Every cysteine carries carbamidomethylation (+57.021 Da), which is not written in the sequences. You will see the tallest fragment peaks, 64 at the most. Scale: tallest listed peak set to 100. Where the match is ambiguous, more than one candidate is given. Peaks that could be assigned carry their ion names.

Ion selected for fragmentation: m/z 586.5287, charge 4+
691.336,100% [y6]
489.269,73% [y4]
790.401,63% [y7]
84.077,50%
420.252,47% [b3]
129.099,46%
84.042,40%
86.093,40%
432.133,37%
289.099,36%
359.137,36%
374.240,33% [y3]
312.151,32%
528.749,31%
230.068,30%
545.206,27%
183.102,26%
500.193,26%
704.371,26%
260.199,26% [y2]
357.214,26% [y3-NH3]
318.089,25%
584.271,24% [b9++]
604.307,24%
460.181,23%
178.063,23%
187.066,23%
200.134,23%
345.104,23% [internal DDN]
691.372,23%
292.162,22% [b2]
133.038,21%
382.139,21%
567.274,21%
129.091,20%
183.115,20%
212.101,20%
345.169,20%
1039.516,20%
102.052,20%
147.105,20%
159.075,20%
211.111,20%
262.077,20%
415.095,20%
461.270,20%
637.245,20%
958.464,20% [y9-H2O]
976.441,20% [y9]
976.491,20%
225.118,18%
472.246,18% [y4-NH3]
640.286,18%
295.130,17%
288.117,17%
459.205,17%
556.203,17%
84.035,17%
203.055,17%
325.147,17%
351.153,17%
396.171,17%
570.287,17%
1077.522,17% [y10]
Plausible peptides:
  KYKPNM[+15.9949]TCQVTGEVSDDNLK (prob. 0.99)
PTMs: oxidation on M6
Elemental formula: C97H159N27O36S2
Monoisotopic mass: 2342.0882 Da
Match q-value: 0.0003
Protein: Transition state regulatory protein AbrB (abrB, P08874)
Residues: 49-68
Taxon: Bacillus subtilis
Precursor neutral mass: 2342.086 Da
Order not shown by the fragments: K1-Y2, P4-Q9, G12-E13, S15-D16, L19-K20

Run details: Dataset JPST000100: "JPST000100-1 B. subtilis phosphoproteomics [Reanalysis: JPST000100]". The specimen is from Bacillus subtilis. Sample conditions: extract: phosphopeptide enrichment. The proteins underwent trypsin digestion. Data acquired on TripleTOF 5600.